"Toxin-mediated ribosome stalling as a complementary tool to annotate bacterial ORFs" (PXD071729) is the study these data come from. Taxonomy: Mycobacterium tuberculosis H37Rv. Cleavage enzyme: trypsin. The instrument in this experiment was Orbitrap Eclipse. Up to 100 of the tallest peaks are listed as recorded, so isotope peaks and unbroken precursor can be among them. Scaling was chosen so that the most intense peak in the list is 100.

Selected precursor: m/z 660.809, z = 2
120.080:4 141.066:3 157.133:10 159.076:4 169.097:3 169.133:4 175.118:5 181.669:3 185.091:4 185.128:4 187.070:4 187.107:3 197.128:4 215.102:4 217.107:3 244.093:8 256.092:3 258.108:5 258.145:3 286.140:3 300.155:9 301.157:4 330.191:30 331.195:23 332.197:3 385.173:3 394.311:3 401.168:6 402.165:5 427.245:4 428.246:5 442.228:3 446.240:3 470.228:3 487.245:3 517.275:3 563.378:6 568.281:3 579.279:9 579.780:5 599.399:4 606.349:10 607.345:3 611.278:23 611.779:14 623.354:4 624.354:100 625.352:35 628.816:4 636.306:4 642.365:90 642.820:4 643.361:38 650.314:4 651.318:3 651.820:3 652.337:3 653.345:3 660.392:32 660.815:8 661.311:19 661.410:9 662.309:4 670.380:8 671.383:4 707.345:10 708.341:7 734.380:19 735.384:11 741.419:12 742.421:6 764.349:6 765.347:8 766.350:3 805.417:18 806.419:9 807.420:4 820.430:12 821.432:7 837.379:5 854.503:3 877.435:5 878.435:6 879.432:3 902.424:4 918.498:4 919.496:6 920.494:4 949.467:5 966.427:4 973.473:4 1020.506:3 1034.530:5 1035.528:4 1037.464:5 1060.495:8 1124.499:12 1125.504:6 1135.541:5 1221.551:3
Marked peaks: 611.278 [y11++] | 611.779 [y11++ isotope] | 1124.499 [y10+] | 579.279 [y11-CH4SO++] | 1060.495 [y10-CH4SO+] | 660.815 [precursor++] | 1125.504 [y10+ isotope] | 175.118 [y1+] | 1037.464 [y9+] | 837.379 [y7+] | 579.780 [y11-CH4SO++ isotope] | 197.128 [b2+] | 966.427 [y8+] | 628.816 [precursor-CH4SO++] | 169.133 [a2+] | 902.424 [y8-CH4SO+] | 1221.551 [y11+]
Possible peptides:
1. VPSAEEM[Oxidation]ADSLR (0.90)
PTMs: oxidation on M7 | Calculated monoisotopic mass: 1319.6027 Da | Share of listed intensity explained: 14% | Observed mass: 1319.603 Da | Order not fixed by the main ion series: E6-L11
Probable second peptide in the scan: ADVDVLAMQETK/2 at m/z 660.33, with 286.140 [b3+] | 401.168 [b4+] | 636.306 [y5+] | 707.345 [y6+] | 820.430 [y7+] | 919.496 [y8+] | 1034.530 [y9+]